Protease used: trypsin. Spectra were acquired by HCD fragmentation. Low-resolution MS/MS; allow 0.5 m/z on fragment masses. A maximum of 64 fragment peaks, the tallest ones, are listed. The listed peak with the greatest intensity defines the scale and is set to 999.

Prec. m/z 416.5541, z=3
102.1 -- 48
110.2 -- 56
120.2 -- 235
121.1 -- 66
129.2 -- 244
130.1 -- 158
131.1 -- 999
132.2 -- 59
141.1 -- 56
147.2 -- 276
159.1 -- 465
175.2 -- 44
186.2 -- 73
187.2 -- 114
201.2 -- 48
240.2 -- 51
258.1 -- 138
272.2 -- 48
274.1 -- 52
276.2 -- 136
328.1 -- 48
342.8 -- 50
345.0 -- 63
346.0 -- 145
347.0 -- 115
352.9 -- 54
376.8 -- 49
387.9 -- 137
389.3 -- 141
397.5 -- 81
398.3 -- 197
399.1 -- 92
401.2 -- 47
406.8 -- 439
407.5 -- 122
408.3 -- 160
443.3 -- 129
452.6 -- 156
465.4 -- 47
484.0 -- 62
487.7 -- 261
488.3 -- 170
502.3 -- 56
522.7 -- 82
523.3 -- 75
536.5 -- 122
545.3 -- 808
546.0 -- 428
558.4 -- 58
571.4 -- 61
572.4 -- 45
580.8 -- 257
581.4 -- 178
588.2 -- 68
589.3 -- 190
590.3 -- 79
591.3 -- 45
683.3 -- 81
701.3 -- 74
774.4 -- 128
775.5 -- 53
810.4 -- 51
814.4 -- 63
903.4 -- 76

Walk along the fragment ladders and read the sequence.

Precursor (3+) at m/z 416.5541: neutral mass 1246.640 Da.

y series, read from the C-terminus, starting from water plus a proton (19.018):
y1 147.2: +128.2 = K/Q
y2 276.2: +129.0 = E
y3 389.3: +113.1 = L/I
y4 502.3: +113.0 = L/I
y5 589.3: +87.0 = S
y6 774.4: +185.1 = K(+57.02)
y7 903.4: +129.0 = E
Beyond the last y ion, up to the whole peptide (MH+): 344.2 = an unread stretch

b-ion ladder, read starting at the N-terminus, from a single proton (1.007):
b2 159.1: +158.1 = a gap consistent with A + S, or G + T
b3 274.1: +115.0 = D
b4 345.0: +70.9 = A

Reading, N- to C-terminus: [gap 158.1]DAEK(+57.02)SLLE(K/Q) (unresolved stretches are given as masses). Mass does not tell L from I, so L stands for either.

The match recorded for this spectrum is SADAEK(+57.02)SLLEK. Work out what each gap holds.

SA accounts for the 158.1 gap (calc. 158.069).
Total: 1246.640 Da calculated, 1246.640 Da from the precursor.

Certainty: 90%
Marked peaks:
129.2,y1-H2O
131.1,a2
141.1,b2-H2O
147.2,y1
159.1,b2
258.1,y2-H2O
274.1,b3
276.2,y2
345.0,b4
387.9,y6^2+ or y10^3+
389.3,y3
443.3,y7-H2O^2+
452.6,y7^2+
487.7,y8^2+
502.3,y4
536.5,y9-H2O^2+
545.3,y9^2+
571.4,y5-H2O
580.8,y10^2+
589.3,y5
590.3,y5 isotope
774.4,y6
775.5,y6 isotope
903.4,y7